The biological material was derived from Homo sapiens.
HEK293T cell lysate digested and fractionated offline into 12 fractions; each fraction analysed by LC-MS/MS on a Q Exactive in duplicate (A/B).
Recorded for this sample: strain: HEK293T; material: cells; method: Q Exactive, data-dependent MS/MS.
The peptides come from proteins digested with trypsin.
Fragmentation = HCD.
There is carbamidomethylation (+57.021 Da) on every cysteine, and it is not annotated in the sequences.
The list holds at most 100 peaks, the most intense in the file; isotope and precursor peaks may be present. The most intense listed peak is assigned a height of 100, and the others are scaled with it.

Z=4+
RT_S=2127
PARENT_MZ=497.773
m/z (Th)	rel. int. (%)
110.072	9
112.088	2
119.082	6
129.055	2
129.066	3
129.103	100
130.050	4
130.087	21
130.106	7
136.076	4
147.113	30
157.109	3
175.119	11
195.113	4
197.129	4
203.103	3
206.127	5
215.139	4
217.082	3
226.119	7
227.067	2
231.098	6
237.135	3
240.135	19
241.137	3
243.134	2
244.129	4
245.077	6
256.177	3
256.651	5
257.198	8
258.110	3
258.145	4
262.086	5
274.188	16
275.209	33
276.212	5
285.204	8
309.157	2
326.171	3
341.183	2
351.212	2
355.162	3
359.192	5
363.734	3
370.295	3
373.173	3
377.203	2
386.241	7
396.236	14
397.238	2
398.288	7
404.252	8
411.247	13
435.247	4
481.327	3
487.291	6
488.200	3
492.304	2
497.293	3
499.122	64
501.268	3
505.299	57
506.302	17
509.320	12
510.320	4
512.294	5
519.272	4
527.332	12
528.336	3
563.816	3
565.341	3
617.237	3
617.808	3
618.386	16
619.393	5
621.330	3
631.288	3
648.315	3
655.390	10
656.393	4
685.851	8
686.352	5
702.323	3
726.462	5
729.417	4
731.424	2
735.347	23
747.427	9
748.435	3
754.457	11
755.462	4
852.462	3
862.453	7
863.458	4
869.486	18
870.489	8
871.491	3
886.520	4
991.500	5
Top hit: RKIEQVDKEDEITEKK
Probability correct: 0.99
Cleavages seen: 14 of 15 | Protein match: Nucleolar protein 58 (NOP58, Q9Y2X3) | Protein's organism: Homo sapiens | Stretches of unproven order: R1-K2
Fragment assignments:
imm(R-NH3): 112.088
y1-H2O+: 129.103
y1-NH3+: 130.087
y1-H2O+ isotope: 130.106
y1+: 147.113
internal-IT-H2O: 197.129
internal-TE-CO: 203.103
internal-IT: 215.139
internal-ED-CO: 217.082
internal-ED-H2O: 227.067
internal-TE: 231.098
internal-KE-H2O: 240.135
internal-KE-H2O isotope: 241.137
internal-IE: 243.134
internal-DK: 244.129
internal-ED: 245.077
y2-H2O+: 257.198
internal-EQ: 258.110
internal-KE: 258.145
y2+: 275.209
y2+ isotope: 276.212
b2+: 285.204
internal-TEK-H2O: 341.183
internal-DKE-H2O: 355.162
internal-TEK: 359.192
a3+: 370.295
internal-DKE: 373.173
y3-H2O+: 386.241
b3+: 398.288
y3+: 404.252
b7++: 435.247
y4-H2O+: 487.291
internal-DKED: 488.200
y4+: 505.299
y4+ isotope: 506.302
b4-H2O+: 509.320
b4-H2O+ isotope: 510.320
b4+: 527.332
b4+ isotope: 528.336
b9++: 563.816
y10++: 617.808
y5+: 618.386
y5+ isotope: 619.393
b10++: 621.330
b5+: 655.390
b5+ isotope: 656.393
b11++: 685.851
b11++ isotope: 686.352
a6+: 726.462
y6-H2O+: 729.417
y6+: 747.427
y6+ isotope: 748.435
b6+: 754.457
b6+ isotope: 755.462
b7-NH3+: 852.462
y7+: 862.453
y7+ isotope: 863.458
b7+: 869.486
b7+ isotope: 870.489
b7+ 2nd isotope: 871.491
y8+: 991.500